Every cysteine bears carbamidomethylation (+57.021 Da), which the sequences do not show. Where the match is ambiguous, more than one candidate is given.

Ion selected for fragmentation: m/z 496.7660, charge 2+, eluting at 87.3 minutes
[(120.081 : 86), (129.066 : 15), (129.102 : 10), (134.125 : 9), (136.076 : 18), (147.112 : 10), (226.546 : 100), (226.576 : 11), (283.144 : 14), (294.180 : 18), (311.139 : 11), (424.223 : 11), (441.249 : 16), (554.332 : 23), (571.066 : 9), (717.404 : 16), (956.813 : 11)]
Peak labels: {"y1": 147.11, "y2": 294.18, "y3": 441.25, "y4": 554.33, "y5": 717.40, "b2": 129.07, "y1-H2O": 129.10, "y3-NH3": 424.22, "FY-CO internal": 283.14, "FY internal": 311.14, "immonium F": 120.08, "immonium Y": 136.08}
First choice: GAFYLFFK (prob. 0.99)
Mods: none
Formula: C53H69N9O10
Precursor error: +0.7 ppm
Matched intensity: 64%
Cleavages seen: 6 of 7
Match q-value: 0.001
Neutral mass: 991.517 Da

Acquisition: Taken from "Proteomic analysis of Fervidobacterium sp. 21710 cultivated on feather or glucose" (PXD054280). Experimental condition: organism: Fervidobacterium sp; strain: DSM 21710; genome: CP126500. Protease used: trypsin. Spectra from Orbitrap Exploris 480.